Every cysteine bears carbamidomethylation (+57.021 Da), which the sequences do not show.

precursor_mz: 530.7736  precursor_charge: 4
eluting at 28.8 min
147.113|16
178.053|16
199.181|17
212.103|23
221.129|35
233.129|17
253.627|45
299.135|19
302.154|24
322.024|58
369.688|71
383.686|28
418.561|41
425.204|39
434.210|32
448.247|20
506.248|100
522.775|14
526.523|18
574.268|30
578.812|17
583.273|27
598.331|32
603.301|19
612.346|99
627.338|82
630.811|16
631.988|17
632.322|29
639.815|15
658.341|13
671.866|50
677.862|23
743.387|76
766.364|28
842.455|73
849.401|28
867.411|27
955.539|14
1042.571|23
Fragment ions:
147.113  y1
212.103  internal-PN
253.627  b4^2
299.135  internal-PNS
302.154  b5^2
383.686  b6^2
418.561  y11^3
425.204  b7-18^2
434.210  b7^2
506.248  b4
574.268  b10-18^2
578.812  y10^2
583.273  b10^2
603.301  b5
612.346  y5
627.338  y11^2
630.811  b11-18^2
639.815  b11^2
677.862  y12^2
743.387  y6
766.364  b6
842.455  y7
849.401  b7-18
867.411  b7
955.539  y8
1042.571  y9
Putative IDs:
#1 PRHDPYTPNSLVMPRPDK (confidence 99%)
Molecular formula: C93H146N28O27S
Error: +0.9 ppm
Matched intensity: 70%
Cleavages seen: 11 of 17
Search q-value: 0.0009
Organism: Homo sapiens
Observed mass: 2119.065 Da

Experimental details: Species listed for the study: Homo sapiens and Mus musculus. Conditions of this sample: genotype: JMJD5 wild type. Enzyme: trypsin. Which instrument and fragmentation? Orbitrap Fusion Lumos and HCD.